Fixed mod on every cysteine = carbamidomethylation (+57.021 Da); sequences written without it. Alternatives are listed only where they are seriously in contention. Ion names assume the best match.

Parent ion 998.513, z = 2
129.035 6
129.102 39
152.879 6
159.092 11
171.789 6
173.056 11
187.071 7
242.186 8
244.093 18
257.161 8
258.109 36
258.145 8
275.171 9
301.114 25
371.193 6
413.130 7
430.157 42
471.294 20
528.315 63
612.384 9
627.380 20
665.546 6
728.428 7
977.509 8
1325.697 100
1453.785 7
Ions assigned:
| m/z | ion |
|---|---|
| 275.171 | y2 +QK |
| 471.294 | y4 +PV |
| 528.315 | y5 +G |
| 627.380 | y6 +V |
| 728.428 | y7 +T |
| 1325.697 | y12 |
| 1453.785 | y13 +K |
| 173.056 | b1 +(+43.01)-E |
| 244.093 | b2 +A |
| 301.114 | b3 +G |
| 430.157 | b4 +E |
| 129.102 | y1-18 |
| 257.161 | y2-18 |
| 258.145 | y2-17 |
| 187.071 | internal GE |
| 242.186 | internal LK |
| 258.109 | internal AGE |
| 371.193 | internal AGEL |
Rank 1: (+43.01)-EAGELKPEEEITVGPVQK
Confidence in the match: 90%
Molecular formula: C86H142N22O32; Theoretical neutral mass: 1995.0161 Da; Intensity explained: 88%; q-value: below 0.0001

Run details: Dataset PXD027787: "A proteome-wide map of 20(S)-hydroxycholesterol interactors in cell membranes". Sample origin: Mus musculus. The sample: strain: NIH3T3; material: cell lysate; extract: biotinylated 20(S)-hydroxycholesterol probe pulldown. Digest: trypsin. Fragmentation was done with HCD.